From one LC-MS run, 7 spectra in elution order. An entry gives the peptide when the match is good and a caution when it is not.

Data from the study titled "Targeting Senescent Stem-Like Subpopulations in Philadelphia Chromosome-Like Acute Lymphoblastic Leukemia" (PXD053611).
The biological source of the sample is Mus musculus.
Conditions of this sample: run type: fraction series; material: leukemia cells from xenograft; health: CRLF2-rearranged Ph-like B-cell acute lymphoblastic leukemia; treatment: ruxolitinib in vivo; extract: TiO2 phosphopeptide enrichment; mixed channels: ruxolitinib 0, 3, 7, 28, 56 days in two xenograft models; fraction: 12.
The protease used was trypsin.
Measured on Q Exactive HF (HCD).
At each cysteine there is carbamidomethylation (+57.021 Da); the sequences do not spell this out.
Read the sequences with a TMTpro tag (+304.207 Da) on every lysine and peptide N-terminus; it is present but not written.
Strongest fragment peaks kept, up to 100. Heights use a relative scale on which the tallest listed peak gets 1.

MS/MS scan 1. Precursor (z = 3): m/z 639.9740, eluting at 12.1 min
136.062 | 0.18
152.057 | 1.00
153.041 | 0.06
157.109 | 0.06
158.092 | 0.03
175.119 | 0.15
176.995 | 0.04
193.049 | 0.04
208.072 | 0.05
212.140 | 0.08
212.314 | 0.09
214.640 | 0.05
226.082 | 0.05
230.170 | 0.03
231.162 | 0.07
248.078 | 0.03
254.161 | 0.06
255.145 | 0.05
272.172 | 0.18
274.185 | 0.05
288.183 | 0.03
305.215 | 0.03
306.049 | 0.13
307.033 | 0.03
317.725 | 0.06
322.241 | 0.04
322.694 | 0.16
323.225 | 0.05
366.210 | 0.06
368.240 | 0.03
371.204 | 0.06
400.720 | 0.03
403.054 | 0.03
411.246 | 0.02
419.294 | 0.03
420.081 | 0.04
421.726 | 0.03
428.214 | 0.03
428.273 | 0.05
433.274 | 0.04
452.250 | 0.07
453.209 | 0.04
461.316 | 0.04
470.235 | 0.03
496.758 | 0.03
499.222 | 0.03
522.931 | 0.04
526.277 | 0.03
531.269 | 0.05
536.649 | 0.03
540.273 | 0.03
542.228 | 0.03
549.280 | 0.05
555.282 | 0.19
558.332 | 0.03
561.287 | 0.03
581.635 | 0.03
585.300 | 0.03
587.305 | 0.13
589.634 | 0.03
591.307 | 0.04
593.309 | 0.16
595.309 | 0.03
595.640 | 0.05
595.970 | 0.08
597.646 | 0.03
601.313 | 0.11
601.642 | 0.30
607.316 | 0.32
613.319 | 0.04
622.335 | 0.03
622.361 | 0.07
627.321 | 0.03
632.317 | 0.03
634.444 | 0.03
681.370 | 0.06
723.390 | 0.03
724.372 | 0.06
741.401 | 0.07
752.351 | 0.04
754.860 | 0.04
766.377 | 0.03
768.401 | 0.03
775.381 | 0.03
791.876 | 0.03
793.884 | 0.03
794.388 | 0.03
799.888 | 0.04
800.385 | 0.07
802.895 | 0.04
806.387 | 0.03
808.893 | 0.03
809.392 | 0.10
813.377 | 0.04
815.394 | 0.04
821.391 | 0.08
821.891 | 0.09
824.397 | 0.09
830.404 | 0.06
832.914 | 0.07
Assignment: RNS(+79.97)SSSSSPSERPR
Match confidence: more likely than not
Other contenders: RNSS(+79.97)SSSSPSERPR - less likely; RNSSSSSS(+79.97)PSERPR - less likely
The fragments leave the site open.
Observed mass: 1916.900 Da
Fragment annotation (best match): 157.109 y1-H2O, 158.092 y1-NH3, 175.119 y1, 214.640 y3++, 231.162 b1++, 254.161 y2-H2O, 255.145 y2-NH3, 272.172 y2, 288.183 b2++, 305.215 intact tag, 322.694 b3-H3PO4++, 366.210 b4-H3PO4++, 371.204 y6++, 411.246 y3-NH3, 428.273 y3, 461.316 b1, 470.235 internal PSER, 496.758 b7-H3PO4++, 540.273 b8-H3PO4++, 558.332 b2-NH3, 607.316 precursor-H3PO4+++, 627.321 y5-NH3, 632.317 b10-H3PO4++, 723.390 y6-H2O, 724.372 y6-NH3, 741.401 y6

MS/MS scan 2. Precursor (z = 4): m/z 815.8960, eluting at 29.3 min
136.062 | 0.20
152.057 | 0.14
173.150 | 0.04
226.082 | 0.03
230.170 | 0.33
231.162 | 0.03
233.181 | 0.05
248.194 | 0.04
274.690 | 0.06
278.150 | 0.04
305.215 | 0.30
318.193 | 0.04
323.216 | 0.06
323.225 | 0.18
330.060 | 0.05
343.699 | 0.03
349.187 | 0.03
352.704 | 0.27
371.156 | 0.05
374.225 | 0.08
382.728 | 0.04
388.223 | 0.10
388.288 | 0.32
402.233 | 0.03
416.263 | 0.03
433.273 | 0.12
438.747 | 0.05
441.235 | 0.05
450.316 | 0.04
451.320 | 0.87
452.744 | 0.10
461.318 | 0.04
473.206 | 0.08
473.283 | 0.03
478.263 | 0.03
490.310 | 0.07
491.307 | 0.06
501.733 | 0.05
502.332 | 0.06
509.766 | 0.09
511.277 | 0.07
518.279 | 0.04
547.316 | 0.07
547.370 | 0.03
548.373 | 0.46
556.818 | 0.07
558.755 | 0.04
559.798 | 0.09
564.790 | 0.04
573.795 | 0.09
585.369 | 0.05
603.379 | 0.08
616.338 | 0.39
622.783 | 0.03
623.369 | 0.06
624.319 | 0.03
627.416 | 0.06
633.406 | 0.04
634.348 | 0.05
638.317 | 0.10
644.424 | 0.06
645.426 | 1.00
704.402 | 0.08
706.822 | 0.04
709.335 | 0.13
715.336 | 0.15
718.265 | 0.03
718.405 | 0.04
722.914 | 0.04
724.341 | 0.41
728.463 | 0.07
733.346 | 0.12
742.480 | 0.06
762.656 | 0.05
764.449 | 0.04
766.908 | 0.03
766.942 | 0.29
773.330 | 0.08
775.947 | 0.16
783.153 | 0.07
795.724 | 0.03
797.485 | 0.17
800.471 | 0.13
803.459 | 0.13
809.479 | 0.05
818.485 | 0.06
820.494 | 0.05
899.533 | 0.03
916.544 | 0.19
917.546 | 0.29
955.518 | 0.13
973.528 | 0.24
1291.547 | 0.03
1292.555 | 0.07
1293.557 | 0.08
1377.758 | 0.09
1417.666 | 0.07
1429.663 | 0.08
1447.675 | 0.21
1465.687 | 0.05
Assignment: RSSS(+79.97)AENQEGDPGTDKST(+79.97)PPK
Match confidence: about even
Other contenders: RSSS(+79.97)AENQEGDPGT(+79.97)DKSTPPK - less likely; RS(+79.97)SSAENQEGDPGTDKST(+79.97)PPK - less likely; RSS(+79.97)SAENQEGDPGTDKST(+79.97)PPK - less likely
The fragments leave the site open.
Observed mass: 3259.555 Da
Fragment annotation (best match): 231.162 b1++, 274.690 y2++, 305.215 intact tag, 318.193 b3++, 323.216 y3++, 352.704 b4-H3PO4++, 371.156 internal DPGT, 388.223 b5-H3PO4++, 451.320 y1, 452.744 b6-H3PO4++, 461.318 b1, 501.733 b6++, 509.766 b7-H3PO4++, 548.373 y2, 558.755 b7++, 573.795 b8-H3PO4++, 622.783 b8++, 627.416 y3-H2O, 638.317 b9-H3PO4++, 645.426 y3, 704.402 b4-H3PO4, 724.341 b11-H3PO4++, 728.463 y4-H3PO4, 773.330 b11++, 803.459 internal PGTDK, 809.479 y10-H3PO4++, 1447.675 b11-H3PO4

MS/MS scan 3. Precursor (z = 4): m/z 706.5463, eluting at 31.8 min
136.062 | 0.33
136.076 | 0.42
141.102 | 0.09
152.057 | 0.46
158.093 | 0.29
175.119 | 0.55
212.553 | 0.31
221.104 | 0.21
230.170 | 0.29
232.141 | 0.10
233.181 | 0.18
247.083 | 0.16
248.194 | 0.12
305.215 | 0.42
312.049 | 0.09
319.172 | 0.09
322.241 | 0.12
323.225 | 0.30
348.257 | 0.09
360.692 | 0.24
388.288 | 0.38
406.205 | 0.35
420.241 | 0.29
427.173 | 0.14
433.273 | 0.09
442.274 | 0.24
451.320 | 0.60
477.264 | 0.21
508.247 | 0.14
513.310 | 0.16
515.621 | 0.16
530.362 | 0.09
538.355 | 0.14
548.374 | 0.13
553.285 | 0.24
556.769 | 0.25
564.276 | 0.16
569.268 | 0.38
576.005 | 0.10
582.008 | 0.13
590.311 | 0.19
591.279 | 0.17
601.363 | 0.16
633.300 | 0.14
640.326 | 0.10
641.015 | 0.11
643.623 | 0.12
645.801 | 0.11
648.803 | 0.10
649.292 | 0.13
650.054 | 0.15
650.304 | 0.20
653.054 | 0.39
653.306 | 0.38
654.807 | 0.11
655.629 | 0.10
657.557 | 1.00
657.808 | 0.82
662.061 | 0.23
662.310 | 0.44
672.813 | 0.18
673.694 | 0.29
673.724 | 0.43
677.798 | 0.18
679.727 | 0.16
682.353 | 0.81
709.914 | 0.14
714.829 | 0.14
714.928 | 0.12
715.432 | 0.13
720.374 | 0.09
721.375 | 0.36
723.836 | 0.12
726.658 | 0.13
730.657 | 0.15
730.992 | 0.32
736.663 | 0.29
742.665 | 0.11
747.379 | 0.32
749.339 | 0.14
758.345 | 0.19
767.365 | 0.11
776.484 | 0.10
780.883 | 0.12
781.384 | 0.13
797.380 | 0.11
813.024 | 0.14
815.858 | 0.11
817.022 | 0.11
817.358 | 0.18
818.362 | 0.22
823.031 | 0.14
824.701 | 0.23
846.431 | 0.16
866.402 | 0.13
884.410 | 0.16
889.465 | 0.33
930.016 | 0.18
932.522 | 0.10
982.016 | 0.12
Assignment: DGYGGSRDS(+79.97)YSS(+79.97)SRSDLYSSGR
Match confidence: about even
Other contenders: DGYGGSRDS(+79.97)YS(+79.97)SSRSDLYSSGR - less likely; DGYGGSRDS(+79.97)YSSS(+79.97)RSDLYSSGR - less likely; DGYGGS(+79.97)RDSYSS(+79.97)SRSDLYSSGR - less likely
The fragments leave the site open.
Observed mass: 2822.156 Da
Fragment annotation (best match): 136.076 immonium Y, 158.093 y1-NH3, 175.119 y1, 232.141 y2, 305.215 intact tag, 319.172 y3, 406.205 y4, 420.241 b1, 477.264 b2, 556.769 b8++, 564.276 y10++, 569.268 y5, 591.279 b9-H3PO4++, 640.326 b3, 672.813 b10-H3PO4++, 682.353 y6, 723.836 y13-H3PO4++, 797.380 y7, 866.402 y8-H2O, 884.410 y8

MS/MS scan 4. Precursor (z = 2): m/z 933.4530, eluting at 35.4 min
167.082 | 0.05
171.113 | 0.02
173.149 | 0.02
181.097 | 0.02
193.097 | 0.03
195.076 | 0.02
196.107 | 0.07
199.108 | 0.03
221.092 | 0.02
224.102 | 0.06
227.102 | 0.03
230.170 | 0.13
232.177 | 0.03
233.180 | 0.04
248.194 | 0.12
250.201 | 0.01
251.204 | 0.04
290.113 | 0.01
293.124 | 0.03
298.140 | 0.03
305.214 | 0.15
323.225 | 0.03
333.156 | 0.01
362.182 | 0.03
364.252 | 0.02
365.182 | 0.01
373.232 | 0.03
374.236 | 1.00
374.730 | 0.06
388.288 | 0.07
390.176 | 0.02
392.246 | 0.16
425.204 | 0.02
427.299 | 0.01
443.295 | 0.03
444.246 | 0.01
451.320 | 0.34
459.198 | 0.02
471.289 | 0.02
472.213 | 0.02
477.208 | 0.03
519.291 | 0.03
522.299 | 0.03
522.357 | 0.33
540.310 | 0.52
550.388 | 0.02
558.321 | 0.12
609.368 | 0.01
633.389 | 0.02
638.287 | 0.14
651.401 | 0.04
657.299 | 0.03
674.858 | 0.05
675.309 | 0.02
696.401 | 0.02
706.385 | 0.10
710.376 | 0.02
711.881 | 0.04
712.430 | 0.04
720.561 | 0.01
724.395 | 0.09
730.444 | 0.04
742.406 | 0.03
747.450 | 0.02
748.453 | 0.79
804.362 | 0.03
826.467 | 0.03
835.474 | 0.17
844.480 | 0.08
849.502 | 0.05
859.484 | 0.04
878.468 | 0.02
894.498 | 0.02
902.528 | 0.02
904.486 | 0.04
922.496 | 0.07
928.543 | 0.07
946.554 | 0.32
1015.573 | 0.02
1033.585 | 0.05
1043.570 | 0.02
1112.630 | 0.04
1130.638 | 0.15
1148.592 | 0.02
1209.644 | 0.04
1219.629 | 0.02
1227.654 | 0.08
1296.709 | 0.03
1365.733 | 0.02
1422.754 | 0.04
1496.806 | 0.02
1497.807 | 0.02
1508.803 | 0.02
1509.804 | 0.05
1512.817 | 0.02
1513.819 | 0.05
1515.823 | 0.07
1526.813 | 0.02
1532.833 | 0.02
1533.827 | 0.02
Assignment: S(+79.97)PS(+79.97)PSPTPEAK
Match confidence: almost certain
Modified residues: phosphorylation on S1 and phosphorylation on S3 | Molecular formula: C63[13C]14H128N14[15N]4O30P2 | Precursor mass error: +2.4 ppm | Matched intensity: 37% | Observed mass: 1864.891 Da
Fragment annotation: 298.140 internal PEA, 305.214 intact tag, 425.204 internal PTPE, 451.320 y1, 471.289 b2-H3PO4, 472.213 b1, 522.357 y2, 633.389 y3-H2O, 638.287 b3-H3PO4, 651.401 y3, 730.444 y4-H2O, 748.453 y4, 849.502 y5, 928.543 y6-H2O, 946.554 y6, 1015.573 y7-H2O, 1033.585 y7, 1112.630 y8-H2O, 1130.638 y8, 1296.709 y10-H3PO4

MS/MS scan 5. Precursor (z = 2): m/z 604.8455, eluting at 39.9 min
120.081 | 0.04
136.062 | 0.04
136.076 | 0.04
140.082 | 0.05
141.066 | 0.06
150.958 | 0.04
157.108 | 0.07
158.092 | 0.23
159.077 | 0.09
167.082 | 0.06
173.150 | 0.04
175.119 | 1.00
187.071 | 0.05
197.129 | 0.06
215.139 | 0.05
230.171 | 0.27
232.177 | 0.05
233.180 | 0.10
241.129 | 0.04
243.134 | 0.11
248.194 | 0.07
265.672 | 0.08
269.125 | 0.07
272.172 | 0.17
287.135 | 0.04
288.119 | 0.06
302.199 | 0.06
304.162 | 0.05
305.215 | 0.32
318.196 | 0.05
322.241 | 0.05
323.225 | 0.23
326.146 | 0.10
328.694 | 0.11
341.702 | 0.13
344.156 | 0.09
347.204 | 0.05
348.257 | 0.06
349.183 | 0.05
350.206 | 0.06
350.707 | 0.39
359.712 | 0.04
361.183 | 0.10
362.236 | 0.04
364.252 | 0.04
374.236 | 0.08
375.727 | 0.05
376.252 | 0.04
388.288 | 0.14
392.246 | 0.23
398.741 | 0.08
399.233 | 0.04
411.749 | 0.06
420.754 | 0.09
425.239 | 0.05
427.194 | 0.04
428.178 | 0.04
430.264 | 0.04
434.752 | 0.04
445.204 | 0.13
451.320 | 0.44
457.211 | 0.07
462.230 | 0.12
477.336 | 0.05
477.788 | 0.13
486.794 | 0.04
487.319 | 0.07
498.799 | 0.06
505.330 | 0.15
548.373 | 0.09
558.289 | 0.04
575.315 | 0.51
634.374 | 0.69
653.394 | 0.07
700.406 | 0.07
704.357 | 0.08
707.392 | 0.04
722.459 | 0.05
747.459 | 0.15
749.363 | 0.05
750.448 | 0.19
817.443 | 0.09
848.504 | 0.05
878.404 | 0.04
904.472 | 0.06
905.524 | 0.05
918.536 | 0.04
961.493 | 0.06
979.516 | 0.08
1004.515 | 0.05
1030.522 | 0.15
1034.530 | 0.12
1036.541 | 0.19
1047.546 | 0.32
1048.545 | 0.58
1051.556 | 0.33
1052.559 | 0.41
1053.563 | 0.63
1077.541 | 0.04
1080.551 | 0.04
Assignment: SLEITGER
Match confidence: almost certain
Modified residues: only the fixed ones | Molecular formula: C45[13C]7H90N12[15N]2O18 | Precursor mass error: +2.6 ppm | Matched intensity: 35% | Observed mass: 1207.676 Da
Fragment annotation: 157.108 y1-H2O, 158.092 y1-NH3, 175.119 y1, 287.135 y2-NH3, 288.119 internal TGE, 304.162 y2, 305.215 intact tag, 344.156 y3-NH3, 361.183 y3, 364.252 a1, 392.246 b1, 445.204 y4-NH3, 462.230 y4, 477.336 a2, 487.319 b2-H2O, 505.330 b2, 558.289 y5-NH3, 575.315 y5, 634.374 b3, 704.357 y6, 747.459 b4, 817.443 y7, 848.504 b5, 905.524 b6

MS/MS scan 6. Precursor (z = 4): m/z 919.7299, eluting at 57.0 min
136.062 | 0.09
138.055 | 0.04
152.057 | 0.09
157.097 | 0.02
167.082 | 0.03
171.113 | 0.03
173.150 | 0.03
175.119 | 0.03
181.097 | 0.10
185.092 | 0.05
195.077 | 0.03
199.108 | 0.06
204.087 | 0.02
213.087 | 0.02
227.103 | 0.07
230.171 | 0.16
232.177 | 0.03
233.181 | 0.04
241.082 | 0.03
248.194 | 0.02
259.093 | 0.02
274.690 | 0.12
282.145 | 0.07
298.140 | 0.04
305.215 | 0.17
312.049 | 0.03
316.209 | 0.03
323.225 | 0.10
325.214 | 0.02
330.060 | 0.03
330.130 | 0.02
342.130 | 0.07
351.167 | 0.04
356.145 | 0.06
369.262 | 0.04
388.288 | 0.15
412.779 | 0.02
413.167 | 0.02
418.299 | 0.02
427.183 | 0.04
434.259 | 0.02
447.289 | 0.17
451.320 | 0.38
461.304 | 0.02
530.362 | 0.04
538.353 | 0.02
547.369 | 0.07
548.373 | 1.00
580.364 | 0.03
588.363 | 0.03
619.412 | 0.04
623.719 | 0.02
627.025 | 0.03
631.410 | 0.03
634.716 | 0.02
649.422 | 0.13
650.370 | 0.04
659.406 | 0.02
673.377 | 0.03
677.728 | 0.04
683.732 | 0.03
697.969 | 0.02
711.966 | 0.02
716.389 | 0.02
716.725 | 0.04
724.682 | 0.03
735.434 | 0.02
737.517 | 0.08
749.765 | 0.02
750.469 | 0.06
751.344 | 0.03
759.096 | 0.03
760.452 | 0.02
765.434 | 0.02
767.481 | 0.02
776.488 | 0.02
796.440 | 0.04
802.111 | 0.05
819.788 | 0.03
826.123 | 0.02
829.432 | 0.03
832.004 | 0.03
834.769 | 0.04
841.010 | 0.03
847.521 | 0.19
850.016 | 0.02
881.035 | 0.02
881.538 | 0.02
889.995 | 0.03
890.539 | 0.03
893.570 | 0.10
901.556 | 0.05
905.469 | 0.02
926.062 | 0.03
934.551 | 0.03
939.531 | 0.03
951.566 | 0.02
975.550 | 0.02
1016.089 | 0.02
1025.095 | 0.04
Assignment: KSS(+79.97)PKEEVAS(+79.97)EPEEAASPTTPK
Match confidence: more likely than not
Other contenders: KSS(+79.97)PKEEVASEPEEAAS(+79.97)PTTPK - less likely
The fragments leave the site open.
Observed mass: 3674.890 Da
Fragment annotation (best match): 157.097 internal SP-CO, 167.082 internal SP-H2O, 171.113 internal VA, 181.097 internal PT-H2O, 185.092 internal SP, 199.108 internal PT, 227.103 internal EP, 241.082 internal EE-H2O, 259.093 internal EE, 274.690 y2++, 305.215 intact tag, 316.209 y3-H2O++, 325.214 y3++, 330.130 internal EEA, 356.145 internal EPE, 369.262 b1++, 412.779 b2++, 427.183 internal PEEA, 447.289 b3-H3PO4++, 451.320 y1, 530.362 y2-H2O, 548.373 y2, 631.410 y3-H2O, 649.422 y3, 650.370 b9+++, 659.406 internal PKE, 711.966 b5-H3PO4++, 716.389 y11++, 737.517 b1, 750.469 y4, 776.488 b6-H3PO4++, 841.010 b7-H3PO4++, 847.521 y5, 889.995 b7++, 890.539 b8-H3PO4++, 893.570 b3-H3PO4, 926.062 b9-H3PO4++, 934.551 y6, 939.531 b8++

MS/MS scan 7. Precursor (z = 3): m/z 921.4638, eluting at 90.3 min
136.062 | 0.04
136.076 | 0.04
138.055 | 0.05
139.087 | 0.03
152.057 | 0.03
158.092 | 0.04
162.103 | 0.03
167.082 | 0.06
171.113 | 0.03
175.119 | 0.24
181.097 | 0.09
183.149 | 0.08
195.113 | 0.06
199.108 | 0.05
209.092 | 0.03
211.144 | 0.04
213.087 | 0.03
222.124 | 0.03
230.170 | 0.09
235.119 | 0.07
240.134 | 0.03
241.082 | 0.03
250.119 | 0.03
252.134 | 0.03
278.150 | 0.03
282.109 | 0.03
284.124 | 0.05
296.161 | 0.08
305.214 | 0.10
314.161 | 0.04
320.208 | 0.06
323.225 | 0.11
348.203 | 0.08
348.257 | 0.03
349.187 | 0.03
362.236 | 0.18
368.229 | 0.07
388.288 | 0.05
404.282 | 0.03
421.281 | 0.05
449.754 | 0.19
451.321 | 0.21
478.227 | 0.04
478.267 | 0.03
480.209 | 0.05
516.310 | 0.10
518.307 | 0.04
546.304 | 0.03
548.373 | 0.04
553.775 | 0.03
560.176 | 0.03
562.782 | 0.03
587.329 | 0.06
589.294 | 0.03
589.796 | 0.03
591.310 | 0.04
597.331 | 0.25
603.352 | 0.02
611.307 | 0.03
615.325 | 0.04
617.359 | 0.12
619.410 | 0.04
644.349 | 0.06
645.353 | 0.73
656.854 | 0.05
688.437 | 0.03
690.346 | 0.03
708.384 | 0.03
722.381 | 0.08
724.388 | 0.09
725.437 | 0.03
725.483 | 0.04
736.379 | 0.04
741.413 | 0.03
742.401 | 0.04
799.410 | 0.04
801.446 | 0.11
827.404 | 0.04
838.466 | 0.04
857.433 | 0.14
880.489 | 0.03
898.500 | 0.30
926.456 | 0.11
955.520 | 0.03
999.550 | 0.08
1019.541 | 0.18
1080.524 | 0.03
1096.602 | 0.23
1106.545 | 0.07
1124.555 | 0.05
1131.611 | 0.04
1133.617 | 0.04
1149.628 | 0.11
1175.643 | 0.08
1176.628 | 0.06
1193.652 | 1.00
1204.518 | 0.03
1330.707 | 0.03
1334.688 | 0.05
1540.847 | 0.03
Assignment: GPGEPDS(+79.97)PTPLHPPTPPILSTDR
Match confidence: highly likely
Other contenders: GPGEPDSPT(+79.97)PLHPPTPPILSTDR - less likely
The fragments leave the site open.
Modified residues: phosphorylation on S7 | Molecular formula: C113[13C]7H190N29[15N]2O41P | Precursor mass error: +1.7 ppm | Matched intensity: 65% | Observed mass: 2761.370 Da
Fragment annotation (best match): 158.092 y1-NH3, 171.113 internal PT-CO, 175.119 y1, 181.097 internal PT-H2O, 183.149 internal PL-CO, 195.113 internal PP, 199.108 internal PT, 211.144 internal PL, 213.087 internal PD, 235.119 internal HP, 284.124 internal PGE, 296.161 y5++, 305.214 intact tag, 348.203 internal PLH, 362.236 b1, 421.281 internal PPIL, 449.754 y8++, 478.227 y4, 516.310 b3, 546.304 internal PTPLH, 591.310 y5, 597.331 y11++, 603.352 internal PPTPPI, 617.359 a4, 645.353 b4, 656.854 y12-H2O++, 736.379 b12-H3PO4++, 742.401 b5, 801.446 y7, 857.433 b6, 880.489 y8-H2O, 898.500 y8, 926.456 b7-H3PO4, 999.550 y9, 1096.602 y10, 1124.555 b9-H3PO4, 1175.643 y11-H2O, 1176.628 y11-NH3, 1193.652 y11, 1204.518 b9-H2O, 1330.707 y12, 1334.688 b11-H3PO4, 1540.847 y14